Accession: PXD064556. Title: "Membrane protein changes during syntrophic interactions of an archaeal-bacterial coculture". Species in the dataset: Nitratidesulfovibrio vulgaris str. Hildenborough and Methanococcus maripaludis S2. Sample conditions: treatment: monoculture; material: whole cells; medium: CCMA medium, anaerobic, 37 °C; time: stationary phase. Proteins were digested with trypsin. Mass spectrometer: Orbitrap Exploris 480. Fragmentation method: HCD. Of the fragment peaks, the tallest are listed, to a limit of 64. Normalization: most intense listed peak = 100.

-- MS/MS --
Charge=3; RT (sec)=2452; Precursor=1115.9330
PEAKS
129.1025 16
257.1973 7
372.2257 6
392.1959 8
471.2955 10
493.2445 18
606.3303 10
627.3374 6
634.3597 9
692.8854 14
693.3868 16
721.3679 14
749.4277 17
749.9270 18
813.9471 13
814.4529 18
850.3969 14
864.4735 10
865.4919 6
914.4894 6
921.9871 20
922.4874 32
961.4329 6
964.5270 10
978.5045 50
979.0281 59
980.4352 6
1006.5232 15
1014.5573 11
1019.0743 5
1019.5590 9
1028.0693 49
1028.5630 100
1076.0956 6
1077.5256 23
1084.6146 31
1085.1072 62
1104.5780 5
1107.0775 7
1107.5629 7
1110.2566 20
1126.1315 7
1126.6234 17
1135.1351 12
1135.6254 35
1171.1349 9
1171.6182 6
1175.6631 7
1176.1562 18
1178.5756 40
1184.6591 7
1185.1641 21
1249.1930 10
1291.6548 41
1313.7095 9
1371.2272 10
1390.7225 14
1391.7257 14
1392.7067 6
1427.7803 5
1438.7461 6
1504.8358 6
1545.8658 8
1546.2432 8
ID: KKDVYSGLDKHLIETDLVLTVQEDITNMK
Confidence: almost certain
Lower-ranked matches: none in contention
Molecular formula: C147H245N37O49S
Calculated mass: 3344.7538 Da
Intensity explained: 72%
Backbone bonds with an ion: 20 of 28
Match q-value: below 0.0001
Source protein: Small ribosomal subunit protein uS13 (rps13, Q6LXN1)
Location: 84-112
Taxon: Methanococcus maripaludis
Stretches of unproven order: S6-D9, K10-L12, N27-K29
Annotation: b18^2 iso1 (1028.5630); b19^2 iso1 (1085.1072); b18^2 (1028.0693); y11 (1291.6548); y10 (1178.5756); b16^2 iso1 (922.4874); b19^2 (1084.6146); y9 (1077.5256); p-NH3^3 (1110.2566); b16^2 (921.9871); b14^2 iso1 (814.4529); b13^2 iso1 (749.9270); b21-NH3^2 (1176.1562); y4 (493.2445); b13^2 (749.4277); b20-NH3^2 (1126.6234); b2^2 (129.1025); b12^2 iso1 (693.3868); b9 (1006.5232); b12^2 (692.8854); y12 iso1 (1391.7257); y12 (1390.7225); y7 (850.3969); y6 (721.3679); b14^2 (813.9471); b20^2 (1135.1351); y5 (606.3303); b15^2 (864.4735); b4 (471.2955); b5 (634.3597); b18-NH3^2 (1019.5590); y3 (392.1959); b2 (257.1973); b21-H2O^2 (1175.6631); b21^2 (1184.6591); b20-H2O^2 (1126.1315); b19-NH3^2 (1076.0956); b11-H2O^2 (627.3374); b3 (372.2257); y8-NH3 (961.4329); b18-H2O^2 (1019.0743)